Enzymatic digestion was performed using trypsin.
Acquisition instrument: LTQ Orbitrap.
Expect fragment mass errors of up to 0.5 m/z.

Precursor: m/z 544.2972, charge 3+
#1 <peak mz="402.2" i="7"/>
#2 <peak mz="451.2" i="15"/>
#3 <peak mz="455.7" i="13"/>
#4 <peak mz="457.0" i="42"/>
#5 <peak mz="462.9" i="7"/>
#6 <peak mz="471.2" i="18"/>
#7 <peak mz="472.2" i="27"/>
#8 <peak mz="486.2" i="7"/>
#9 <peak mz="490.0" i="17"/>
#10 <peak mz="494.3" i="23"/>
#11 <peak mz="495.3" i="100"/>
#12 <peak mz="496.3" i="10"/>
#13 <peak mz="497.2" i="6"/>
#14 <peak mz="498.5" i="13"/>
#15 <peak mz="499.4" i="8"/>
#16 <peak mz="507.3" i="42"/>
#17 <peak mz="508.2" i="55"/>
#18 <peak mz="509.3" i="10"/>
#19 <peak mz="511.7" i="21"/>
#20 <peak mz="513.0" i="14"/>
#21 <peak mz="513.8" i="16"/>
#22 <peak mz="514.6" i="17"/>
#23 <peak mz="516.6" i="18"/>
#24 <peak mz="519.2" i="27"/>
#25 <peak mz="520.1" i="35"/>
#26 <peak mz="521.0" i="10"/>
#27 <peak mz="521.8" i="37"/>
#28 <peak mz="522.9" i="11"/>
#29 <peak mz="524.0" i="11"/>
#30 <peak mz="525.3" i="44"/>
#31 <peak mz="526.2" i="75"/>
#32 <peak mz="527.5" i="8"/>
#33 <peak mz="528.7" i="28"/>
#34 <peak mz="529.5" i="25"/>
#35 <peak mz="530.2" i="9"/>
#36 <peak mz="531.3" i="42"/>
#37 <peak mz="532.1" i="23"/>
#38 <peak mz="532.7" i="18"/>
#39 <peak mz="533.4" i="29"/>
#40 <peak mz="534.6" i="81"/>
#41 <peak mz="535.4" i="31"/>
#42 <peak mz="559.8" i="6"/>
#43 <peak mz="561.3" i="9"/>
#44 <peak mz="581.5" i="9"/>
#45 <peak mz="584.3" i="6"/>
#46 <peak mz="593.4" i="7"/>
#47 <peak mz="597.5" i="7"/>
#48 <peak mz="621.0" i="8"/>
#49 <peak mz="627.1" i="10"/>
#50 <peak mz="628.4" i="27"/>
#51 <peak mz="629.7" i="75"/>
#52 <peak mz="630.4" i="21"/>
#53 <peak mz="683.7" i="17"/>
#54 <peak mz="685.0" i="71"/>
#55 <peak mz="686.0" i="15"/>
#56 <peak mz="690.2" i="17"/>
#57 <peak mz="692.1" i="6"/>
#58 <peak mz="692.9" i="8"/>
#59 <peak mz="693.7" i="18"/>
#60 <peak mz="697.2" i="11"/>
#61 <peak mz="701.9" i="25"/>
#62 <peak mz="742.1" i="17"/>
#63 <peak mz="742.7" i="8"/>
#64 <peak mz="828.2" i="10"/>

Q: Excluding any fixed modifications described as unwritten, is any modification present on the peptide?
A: Yes. To be listed: a heavy SILAC label on K14.

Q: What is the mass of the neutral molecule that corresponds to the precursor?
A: Multiplying (m/z − 1.00728) by 3 gives a neutral mass of 1629.870 Da.

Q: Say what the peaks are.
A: y5 = 561.3; y7^2+ = 402.2; y9^2+ = 525.3; y10^2+ = 581.5; y11^2+ = 629.7; y13^2+ = 742.7; y13^3+ = 495.3; b6 = 697.2

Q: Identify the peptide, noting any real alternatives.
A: FPQPLNMLEHLASK[Label:13C(6)], probability 99%

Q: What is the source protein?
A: Neutral alpha-glucosidase AB (Ganab, Q8BHN3), residues 446 to 459.

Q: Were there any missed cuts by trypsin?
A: Count: 0.

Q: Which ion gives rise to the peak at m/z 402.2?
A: m/z 402.2 is assigned as y7^2+, that is, the last 7 residues (LEHLASK), charge 2+.